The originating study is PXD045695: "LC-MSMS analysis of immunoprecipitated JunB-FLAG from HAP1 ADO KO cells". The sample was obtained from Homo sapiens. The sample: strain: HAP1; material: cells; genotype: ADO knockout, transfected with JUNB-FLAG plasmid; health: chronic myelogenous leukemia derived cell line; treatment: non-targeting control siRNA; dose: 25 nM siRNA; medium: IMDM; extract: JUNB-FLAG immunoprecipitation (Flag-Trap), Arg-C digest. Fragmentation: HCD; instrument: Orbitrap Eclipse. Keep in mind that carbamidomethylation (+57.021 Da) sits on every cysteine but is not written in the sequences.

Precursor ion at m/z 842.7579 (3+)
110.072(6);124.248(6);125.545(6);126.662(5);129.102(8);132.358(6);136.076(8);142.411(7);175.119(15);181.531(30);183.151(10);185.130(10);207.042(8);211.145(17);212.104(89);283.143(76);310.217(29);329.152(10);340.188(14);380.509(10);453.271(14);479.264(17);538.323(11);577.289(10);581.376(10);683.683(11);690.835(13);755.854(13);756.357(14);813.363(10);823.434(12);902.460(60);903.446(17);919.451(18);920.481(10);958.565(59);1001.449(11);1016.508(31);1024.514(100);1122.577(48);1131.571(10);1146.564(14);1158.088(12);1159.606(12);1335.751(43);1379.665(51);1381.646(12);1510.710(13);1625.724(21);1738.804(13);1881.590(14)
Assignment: PNAPVPLVIDMPEHNPGNLGGTMR
Confidence: firm, 99%
Modifications: none
Elemental formula: C109H176N32O33S2
Calculated mass: 2525.2519 Da
Error: -0.0 ppm
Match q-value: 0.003
Protein: CTP synthase 2 (CTPS2, Q9NRF8)
Position in protein: 426-449
Protein's organism: Homo sapiens
Order taken from the database: P1-N2, P4-V5, P6-L7, P12-E13, P16-M23
Fragment assignments:
m/z 1024.514: y19++
m/z 212.104: b2
m/z 283.143: b3
m/z 902.460: y9
m/z 1379.665: y13
m/z 1122.577: y21++
m/z 1016.508: y10
m/z 310.217: internal-VPL
m/z 1625.724: y15
m/z 919.451: y17++
m/z 479.264: b5
m/z 211.145: internal-PL
m/z 175.119: y1
m/z 756.357: y14++ iso1
m/z 1738.804: y16
m/z 755.854: y14++
m/z 1510.710: y14
m/z 1158.088: y22++
m/z 813.363: y15++
m/z 577.289: y11++
m/z 183.151: internal-PL-CO
m/z 110.072: imm(H)